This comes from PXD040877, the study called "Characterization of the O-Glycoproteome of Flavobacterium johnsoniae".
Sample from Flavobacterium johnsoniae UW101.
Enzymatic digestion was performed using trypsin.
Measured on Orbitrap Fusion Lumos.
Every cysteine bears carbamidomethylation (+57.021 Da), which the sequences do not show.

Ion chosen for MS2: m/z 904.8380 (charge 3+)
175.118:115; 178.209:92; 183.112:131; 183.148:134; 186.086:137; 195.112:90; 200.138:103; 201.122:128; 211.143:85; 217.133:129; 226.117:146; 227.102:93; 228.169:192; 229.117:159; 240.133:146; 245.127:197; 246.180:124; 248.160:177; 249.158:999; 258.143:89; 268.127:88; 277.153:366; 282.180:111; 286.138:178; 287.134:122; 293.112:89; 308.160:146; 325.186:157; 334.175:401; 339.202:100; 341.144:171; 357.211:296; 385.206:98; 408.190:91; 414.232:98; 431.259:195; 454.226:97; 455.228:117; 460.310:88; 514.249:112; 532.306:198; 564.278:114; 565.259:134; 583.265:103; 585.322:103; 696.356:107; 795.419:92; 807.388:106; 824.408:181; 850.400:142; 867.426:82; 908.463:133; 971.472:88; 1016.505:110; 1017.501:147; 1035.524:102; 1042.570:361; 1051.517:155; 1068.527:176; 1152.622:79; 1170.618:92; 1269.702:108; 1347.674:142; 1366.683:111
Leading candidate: VKEVEVLSVFANKVQPENIELVTK (strong)
Elemental formula: C123H206N30O38 | Theoretical neutral mass: 2711.5109 Da | Backbone bonds with an ion: 8 of 23 | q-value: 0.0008 | Neutral mass: 2711.492 Da
Peak labels:
- b2-NH3, 211.143
- b2, 228.169
- y2, 248.160
- b3-H2O, 339.202
- b3, 357.211
- y4, 460.310
- b5, 585.322
- y9, 1042.570
- y10-H2O, 1152.622
- y10, 1170.618
- y11, 1269.702